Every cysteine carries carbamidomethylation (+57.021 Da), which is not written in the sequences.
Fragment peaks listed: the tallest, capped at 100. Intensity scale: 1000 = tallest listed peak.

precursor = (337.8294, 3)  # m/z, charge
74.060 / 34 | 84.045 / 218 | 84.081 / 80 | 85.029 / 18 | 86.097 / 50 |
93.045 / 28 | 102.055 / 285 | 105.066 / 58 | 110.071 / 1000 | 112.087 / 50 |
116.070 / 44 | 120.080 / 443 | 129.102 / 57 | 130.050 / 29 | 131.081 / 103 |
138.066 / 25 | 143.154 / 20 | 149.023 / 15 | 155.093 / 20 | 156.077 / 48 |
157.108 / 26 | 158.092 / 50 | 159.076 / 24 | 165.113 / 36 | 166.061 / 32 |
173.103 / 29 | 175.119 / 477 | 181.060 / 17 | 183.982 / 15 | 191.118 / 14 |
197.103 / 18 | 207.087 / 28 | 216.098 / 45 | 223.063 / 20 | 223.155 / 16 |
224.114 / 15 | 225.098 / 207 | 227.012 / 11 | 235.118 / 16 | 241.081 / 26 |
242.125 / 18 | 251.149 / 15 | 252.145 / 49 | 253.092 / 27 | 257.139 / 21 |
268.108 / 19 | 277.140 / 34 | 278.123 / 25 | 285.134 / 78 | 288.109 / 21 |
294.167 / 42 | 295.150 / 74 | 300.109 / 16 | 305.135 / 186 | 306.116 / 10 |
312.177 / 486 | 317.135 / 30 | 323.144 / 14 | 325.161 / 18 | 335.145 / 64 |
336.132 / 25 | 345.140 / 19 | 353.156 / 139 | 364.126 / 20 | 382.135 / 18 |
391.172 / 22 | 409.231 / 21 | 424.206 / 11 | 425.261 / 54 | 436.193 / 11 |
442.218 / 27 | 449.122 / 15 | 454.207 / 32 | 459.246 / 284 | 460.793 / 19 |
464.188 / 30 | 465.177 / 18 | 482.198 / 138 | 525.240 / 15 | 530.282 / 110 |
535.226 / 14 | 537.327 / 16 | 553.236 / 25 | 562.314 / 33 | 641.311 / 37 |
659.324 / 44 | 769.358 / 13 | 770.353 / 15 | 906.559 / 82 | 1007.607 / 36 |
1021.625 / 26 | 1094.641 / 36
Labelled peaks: {"84.05": "imm. E-H2O", "102.06": "imm. E", "110.07": "imm. H", "112.09": "imm. R-NH3", "120.08": "imm. F", "157.11": "y1-H2O+", "158.09": "y1-NH3+", "175.12": "y1+", "197.10": "a2+", "207.09": "b2-H2O+", "216.10": "internal SQ", "225.10": "b2+", "257.14": "internal FH-CO", "285.13": "internal FH", "294.17": "y2-H2O+", "295.15": "y2-NH3+", "312.18": "y2+", "325.16": "a3+", "335.15": "b3-H2O+", "336.13": "b3-NH3+", "345.14": "internal SQE", "353.16": "b3+", "442.22": "y3-NH3+", "454.21": "a4+", "459.25": "y3+", "464.19": "b4-H2O+", "465.18": "b4-NH3+", "482.20": "b4+", "525.24": "a5+", "530.28": "y4+", "535.23": "b5-H2O+", "553.24": "b5+", "641.31": "y5-H2O+", "659.32": "y5+", "770.35": "y6-NH3+"}
Leading candidate: HSQEAFHR (0.99)
Modified residues: none | Explained intensity: 72% | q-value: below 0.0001 | Residues the ladder does not order: H1-S2

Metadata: This sample is of Schistosoma mansoni origin. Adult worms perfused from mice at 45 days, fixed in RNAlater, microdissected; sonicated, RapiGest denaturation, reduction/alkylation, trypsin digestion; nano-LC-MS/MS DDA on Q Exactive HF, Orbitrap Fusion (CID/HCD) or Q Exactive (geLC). Recorded for this sample: material: male posterior third (back end); time: adult, 45 days after mouse infection; sex: male. Proteolysis was carried out with trypsin.